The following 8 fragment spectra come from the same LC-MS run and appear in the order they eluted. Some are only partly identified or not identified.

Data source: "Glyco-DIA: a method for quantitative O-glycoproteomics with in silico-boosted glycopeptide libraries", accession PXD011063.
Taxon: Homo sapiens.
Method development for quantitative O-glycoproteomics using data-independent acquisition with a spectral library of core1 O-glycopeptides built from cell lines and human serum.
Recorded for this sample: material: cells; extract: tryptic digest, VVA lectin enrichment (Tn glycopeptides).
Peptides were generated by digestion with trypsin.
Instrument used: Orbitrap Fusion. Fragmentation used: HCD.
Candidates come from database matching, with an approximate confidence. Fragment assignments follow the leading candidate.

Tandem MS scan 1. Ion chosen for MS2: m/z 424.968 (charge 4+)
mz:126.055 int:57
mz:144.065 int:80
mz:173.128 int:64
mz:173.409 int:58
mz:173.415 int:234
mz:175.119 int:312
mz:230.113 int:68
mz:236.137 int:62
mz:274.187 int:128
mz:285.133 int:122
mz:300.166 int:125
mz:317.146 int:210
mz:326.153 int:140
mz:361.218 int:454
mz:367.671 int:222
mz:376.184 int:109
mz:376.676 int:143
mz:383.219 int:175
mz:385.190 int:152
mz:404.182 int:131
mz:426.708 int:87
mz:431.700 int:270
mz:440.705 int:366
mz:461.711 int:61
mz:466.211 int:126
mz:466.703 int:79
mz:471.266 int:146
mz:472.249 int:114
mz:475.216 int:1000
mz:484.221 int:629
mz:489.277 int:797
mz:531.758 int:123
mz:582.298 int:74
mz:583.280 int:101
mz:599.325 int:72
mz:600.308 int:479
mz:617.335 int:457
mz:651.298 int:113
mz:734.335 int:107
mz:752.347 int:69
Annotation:
* 175.119 = y1
* 274.187 = y2
* 361.218 = y3
* 489.277 = y4
* 617.335 = y5
* 285.133 = b2
* 651.298 = b5
* 326.153 = b5++
* 752.347 = b6
* 376.676 = b6++
* 440.705 = b7++
* 484.221 = b8++
* 471.266 = y4-H2O
* 472.249 = y4-NH3
* 236.137 = y4-H2O++
* 599.325 = y5-H2O
* 600.308 = y5-NH3
* 300.166 = y5-H2O++
* 404.182 = b3-H2O
* 317.146 = b5-H2O++
* 734.335 = b6-H2O
* 367.671 = b6-H2O++
* 431.700 = b7-H2O++
* 475.216 = b8-H2O++
* 531.758 = b9-H2O++
* 230.113 = int TQ
Possible identities:
* HFHTQTQSLQQSVR | high
PTMs: none
Formula: C72H113N25O23
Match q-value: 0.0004
Protein match: RNA/RNP complex-1-interacting phosphatase (DUSP11, O75319)
Location: 252-265
Taxon: Homo sapiens

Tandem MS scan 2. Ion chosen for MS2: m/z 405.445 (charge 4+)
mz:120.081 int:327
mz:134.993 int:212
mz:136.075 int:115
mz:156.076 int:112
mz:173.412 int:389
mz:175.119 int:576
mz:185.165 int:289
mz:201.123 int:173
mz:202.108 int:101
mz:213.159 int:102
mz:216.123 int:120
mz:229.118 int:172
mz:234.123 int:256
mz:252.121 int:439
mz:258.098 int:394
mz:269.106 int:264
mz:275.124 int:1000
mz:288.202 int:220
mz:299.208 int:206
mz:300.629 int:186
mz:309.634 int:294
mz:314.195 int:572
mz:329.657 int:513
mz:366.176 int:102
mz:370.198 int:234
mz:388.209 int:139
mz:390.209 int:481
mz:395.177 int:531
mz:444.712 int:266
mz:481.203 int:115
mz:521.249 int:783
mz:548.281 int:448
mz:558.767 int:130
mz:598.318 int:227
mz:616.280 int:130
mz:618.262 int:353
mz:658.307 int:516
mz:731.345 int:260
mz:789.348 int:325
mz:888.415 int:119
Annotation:
* 175.119 = y1
* 390.209 = y3
* 521.249 = y4
* 658.307 = y5
* 329.657 = y5++
* 789.348 = y6
* 395.177 = y6++
* 888.415 = y7
* 444.712 = y7++
* 558.767 = y9++
* 616.280 = y10++
* 275.124 = b2
* 388.209 = b3
* 252.121 = b4++
* 618.262 = b5
* 309.634 = b5++
* 731.345 = b6
* 366.176 = b6++
* 370.198 = b3-H2O
* 300.629 = b5-H2O++
* 185.165 = int LV-CO
* 201.123 = int ID-CO
* 213.159 = int LV
* 229.118 = int ID
* 269.106 = int MH
* 481.203 = int HIDD
Possible identities:
* HHIDDLVMHMSQR | high
PTMs: none
Formula: C67H107N23O20S2
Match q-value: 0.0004
Protein match: Laminin subunit alpha-1 (LAMA1, P25391)
Location: 1850-1862
Taxon: Homo sapiens

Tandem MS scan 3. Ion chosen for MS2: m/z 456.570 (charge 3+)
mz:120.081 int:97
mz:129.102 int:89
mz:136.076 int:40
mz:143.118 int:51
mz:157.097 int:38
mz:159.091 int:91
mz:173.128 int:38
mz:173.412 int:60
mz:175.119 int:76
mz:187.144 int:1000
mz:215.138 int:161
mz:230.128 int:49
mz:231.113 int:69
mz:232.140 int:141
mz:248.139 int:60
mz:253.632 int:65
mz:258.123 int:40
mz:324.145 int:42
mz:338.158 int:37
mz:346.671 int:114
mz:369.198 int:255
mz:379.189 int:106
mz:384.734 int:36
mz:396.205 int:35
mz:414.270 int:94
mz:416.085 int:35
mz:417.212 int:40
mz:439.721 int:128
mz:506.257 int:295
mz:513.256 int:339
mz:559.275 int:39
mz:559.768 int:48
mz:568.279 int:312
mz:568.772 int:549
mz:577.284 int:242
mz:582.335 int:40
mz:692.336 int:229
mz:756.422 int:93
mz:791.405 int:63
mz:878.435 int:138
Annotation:
* 175.119 = y1
* 232.140 = y2
* 369.198 = y3
* 506.257 = y4
* 253.632 = y4++
* 692.336 = y5
* 346.671 = y5++
* 791.405 = y6
* 396.205 = y6++
* 878.435 = y7
* 439.721 = y7++
* 513.256 = y8++
* 577.284 = y9++
* 215.138 = b2
* 338.158 = y5-NH3++
* 568.279 = y9-H2O++
* 568.772 = y9-NH3++
* 187.144 = a2
* 324.145 = int WH
* 120.081 = imm F
* 159.091 = imm W
Possible identities:
* TLQFSVWHHGR | high
PTMs: none
Formula: C63H90N20O15
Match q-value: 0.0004
Protein match: Synaptotagmin-like protein 4 (SYTL4, Q96C24)
Location: 441-451
Taxon: Homo sapiens

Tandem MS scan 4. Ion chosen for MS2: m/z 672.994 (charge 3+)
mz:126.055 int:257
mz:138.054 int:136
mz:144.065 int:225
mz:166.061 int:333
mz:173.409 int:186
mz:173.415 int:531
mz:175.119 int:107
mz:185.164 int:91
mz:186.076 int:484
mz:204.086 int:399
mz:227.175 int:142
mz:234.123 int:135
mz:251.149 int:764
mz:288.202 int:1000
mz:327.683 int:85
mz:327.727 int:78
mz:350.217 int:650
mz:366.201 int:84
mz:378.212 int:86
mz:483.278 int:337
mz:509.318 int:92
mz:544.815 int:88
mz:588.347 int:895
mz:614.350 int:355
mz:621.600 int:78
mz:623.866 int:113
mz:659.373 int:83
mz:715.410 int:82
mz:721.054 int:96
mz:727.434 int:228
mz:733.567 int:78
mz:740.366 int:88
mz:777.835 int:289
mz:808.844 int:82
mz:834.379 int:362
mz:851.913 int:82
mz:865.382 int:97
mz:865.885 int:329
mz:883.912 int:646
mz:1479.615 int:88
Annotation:
* 175.119 = y1
* 288.202 = y2
* 740.366 = y6
* 777.835 = y13++
* 834.379 = y14++
* 883.912 = y15++
* 251.149 = b2
* 350.217 = b3
* 865.382 = b15++
* 851.913 = y15-CH4SO++
Possible identities:
* IHVLSGYLM[Oxidation]C[Carbamidomethyl]SHAEDLR | fairly high
PTMs: oxidation on M9 and carbamidomethylation on C10
Formula: C86H137N25O27S2
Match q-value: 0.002
Protein match: WD repeat-containing protein 26 (WDR26, Q9H7D7)
Location: 250-266
Taxon: Homo sapiens

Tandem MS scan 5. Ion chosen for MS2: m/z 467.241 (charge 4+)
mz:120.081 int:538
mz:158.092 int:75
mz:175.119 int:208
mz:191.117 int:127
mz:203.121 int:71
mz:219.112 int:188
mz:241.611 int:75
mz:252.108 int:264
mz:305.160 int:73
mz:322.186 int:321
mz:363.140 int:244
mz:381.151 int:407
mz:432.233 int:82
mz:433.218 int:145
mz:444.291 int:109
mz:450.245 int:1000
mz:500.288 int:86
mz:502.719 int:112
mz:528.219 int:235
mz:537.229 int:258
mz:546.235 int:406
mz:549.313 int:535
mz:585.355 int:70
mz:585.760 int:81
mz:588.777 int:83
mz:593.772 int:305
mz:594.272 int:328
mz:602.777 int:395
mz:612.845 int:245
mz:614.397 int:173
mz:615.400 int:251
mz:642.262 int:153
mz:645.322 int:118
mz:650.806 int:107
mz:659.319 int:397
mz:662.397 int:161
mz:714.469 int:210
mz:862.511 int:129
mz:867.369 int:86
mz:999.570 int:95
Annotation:
* 175.119 = y1
* 322.186 = y2
* 450.245 = y3
* 549.313 = y4
* 662.397 = y5
* 862.511 = y7
* 999.570 = y8
* 500.288 = y8++
* 612.845 = y10++
* 252.108 = b2
* 381.151 = b3
* 528.219 = b4
* 642.262 = b5
* 867.369 = b7
* 502.719 = b8++
* 546.235 = b9++
* 602.777 = b10++
* 659.319 = b11++
* 158.092 = y1-NH3
* 305.160 = y2-NH3
* 432.233 = y3-H2O
* 433.218 = y3-NH3
* 363.140 = b3-H2O
* 537.229 = b9-H2O++
* 593.772 = b10-H2O++
* 650.806 = b11-NH3++
* 120.081 = imm F
* 594.272 = b10-H2O++ isotope
Possible identities:
* HNEFNPQHSLLVQFR | high
PTMs: none
Formula: C84H124N26O23
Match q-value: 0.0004
Protein match: Mothers against decapentaplegic homolog 5 (SMAD5, Q99717)
Location: 144-158
Taxon: Homo sapiens

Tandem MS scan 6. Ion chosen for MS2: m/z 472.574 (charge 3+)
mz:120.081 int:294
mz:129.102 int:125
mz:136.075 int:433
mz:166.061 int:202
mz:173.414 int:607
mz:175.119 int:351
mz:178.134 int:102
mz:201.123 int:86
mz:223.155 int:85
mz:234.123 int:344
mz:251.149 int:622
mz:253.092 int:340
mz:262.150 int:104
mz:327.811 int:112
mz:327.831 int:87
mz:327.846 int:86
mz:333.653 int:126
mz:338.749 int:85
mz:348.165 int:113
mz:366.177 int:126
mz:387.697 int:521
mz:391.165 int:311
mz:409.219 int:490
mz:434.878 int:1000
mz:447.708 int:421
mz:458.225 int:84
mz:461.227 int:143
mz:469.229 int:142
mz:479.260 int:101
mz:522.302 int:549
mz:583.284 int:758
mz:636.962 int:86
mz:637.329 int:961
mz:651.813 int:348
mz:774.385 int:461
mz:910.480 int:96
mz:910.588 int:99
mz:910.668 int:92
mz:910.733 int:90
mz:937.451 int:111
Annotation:
* 175.119 = y1
* 262.150 = y2
* 409.219 = y3
* 522.302 = y4
* 637.329 = y5
* 774.385 = y6
* 387.697 = y6++
* 937.451 = y7
* 469.229 = y7++
* 583.284 = y9++
* 651.813 = y10++
* 434.878 = y10+++
* 251.149 = b2
* 366.177 = b3
* 479.260 = b4
* 447.708 = b7++
* 348.165 = b3-H2O
* 223.155 = a2
* 253.092 = int HD
* 120.081 = imm F
* 136.075 = imm Y
Possible identities:
* LHDLYHDIFSR | high
PTMs: none
Formula: C65H94N18O18
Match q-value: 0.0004
Protein match: Nuclear factor erythroid 2-related factor 3 (NFE2L3, Q9Y4A8)
Location: 638-648
Taxon: Homo sapiens

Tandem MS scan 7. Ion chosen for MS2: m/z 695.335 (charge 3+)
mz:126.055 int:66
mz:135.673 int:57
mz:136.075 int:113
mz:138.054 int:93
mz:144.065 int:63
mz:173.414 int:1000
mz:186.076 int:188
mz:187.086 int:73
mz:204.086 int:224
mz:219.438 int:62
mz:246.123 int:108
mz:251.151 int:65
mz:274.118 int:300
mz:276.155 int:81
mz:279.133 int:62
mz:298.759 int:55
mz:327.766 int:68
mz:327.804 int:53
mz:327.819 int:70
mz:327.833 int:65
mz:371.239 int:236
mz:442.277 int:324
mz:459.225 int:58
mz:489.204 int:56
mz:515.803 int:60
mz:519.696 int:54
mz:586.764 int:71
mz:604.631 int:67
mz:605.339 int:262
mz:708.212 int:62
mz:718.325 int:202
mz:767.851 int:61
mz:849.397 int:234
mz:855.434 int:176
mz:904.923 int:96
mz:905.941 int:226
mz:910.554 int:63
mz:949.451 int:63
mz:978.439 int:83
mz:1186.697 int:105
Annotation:
* 276.155 = y2
* 718.325 = y6
* 978.439 = y8
* 586.764 = y10++
* 849.397 = y14++
* 905.941 = y15++
* 274.118 = b2
* 904.923 = b15++
* 246.123 = a2
* 459.225 = int PYPT
* 136.075 = imm Y
Possible identities:
* SWLFQHIGHPYPTEDEK | fairly high
PTMs: none
Formula: C97H134N24O28
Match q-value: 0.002
Protein match: Homeobox protein PKNOX1 (PKNOX1, P55347)
Location: 276-292
Taxon: Homo sapiens

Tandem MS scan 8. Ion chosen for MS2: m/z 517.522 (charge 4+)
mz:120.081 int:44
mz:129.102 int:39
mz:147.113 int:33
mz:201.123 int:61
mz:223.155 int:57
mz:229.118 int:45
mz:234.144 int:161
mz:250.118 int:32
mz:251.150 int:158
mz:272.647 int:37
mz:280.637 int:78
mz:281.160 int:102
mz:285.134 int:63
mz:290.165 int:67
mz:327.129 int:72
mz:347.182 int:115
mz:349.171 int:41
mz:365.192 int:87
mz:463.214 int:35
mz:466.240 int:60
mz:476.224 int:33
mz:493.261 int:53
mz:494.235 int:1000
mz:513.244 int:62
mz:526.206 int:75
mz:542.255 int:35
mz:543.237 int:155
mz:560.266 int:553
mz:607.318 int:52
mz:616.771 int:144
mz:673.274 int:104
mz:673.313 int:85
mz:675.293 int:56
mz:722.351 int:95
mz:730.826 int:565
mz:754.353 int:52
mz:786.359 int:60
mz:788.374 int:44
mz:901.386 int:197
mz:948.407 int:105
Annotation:
* 147.113 = y1
* 493.261 = y5
* 607.318 = b16+++
* 129.102 = y1-H2O
* 722.351 = b12-H2O++
* 250.118 = a2
Possible identities:
* NYWLLIGHHETPLSASTK | low
Probable second peptide in the scan: HLNEIDLFHC[Carbamidomethyl]IDPNDSK, 4+, precursor 517.50. Ions: y2 234.144, b2 251.150, y3 349.171, b3 365.192, y4 463.214, b4 494.235, y5 560.266, y6 675.293, y7 788.374, y8 948.407